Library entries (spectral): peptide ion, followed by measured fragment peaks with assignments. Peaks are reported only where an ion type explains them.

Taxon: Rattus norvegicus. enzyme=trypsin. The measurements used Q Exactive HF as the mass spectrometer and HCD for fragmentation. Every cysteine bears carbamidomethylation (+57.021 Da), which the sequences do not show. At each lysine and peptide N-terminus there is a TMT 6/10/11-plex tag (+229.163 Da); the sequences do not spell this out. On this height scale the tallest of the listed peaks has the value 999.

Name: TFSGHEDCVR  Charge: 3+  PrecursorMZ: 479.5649
102.055	58	Imm-E
110.072	999	Imm-H
112.088	31	Imm-R-NH3
120.081	45	Imm-F
133.043	24	Imm-C(cam)
158.093	43	y1-NH3
167.093	26	GH-CO internal
175.119	203	y1
195.087	18	GH internal
230.171	166	cleaved tag
239.115	14	HE-CO internal
249.098	46	HE-H2O internal
257.162	17	y2-NH3
267.109	62	HE internal
274.187	28	y2
331.218	62	b1
380.201	109	b5++
387.095	16	EDC-H2O internal
405.104	14	EDC internal
408.177	116	y6++
417.194	18	y3-NH3
434.218	145	y3
436.688	14	y7++
444.724	36	b6++
450.291	14	a2
473.561	56	parent-H2O+++
502.237	63	b7++
532.215	14	y4-NH3
537.324	15	a3
547.304	19	b3-H2O
549.245	218	y4
565.321	104	b3
582.248	21	b8++
594.347	49	a4
604.330	51	b4-H2O
622.341	482	b4
660.278	53	y5-H2O
661.269	21	y5-NH3
678.289	409	y5
759.391	18	b5
815.336	26	y6
Confidence: 99%

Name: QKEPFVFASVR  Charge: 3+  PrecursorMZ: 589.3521
101.071	164	Imm-Q
102.055	250	Imm-E
120.081	529	Imm-F
158.092	152	y1-NH3
175.119	812	y1
230.170	999	cleaved tag
358.232	110	b1
422.766	284	b3++
544.828	234	b5++
594.358	232	b6++
667.898	156	b7++
696.388	176	y10-NH3++
703.416	90	b8++
703.911	95	b8++ M+1
704.905	117	y10++
737.921	161	b9-H2O++
746.928	119	b9++
796.451	77	b10++
922.517	280	y8
Confidence: 99%

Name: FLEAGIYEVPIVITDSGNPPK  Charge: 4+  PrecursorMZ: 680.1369
102.056	15	Imm-E
120.081	15	Imm-F
136.076	135	Imm-Y
230.171	48	cleaved tag
237.168	44	y2++
240.098	23	EAG-H2O internal
258.108	24	EAG internal
285.694	72	y3++
310.213	144	VPI internal
326.171	19	EVP internal
376.276	154	y1
423.298	22	PIVI internal
473.329	999	y2
570.382	138	y3
619.364	18	b3
690.408	14	b4
747.425	134	b5
828.476	12	y6
832.516	15	a6
860.508	111	b6
1023.566	22	b7
1044.554	21	y8
1152.618	52	b8
1251.689	25	b9
Confidence: 99%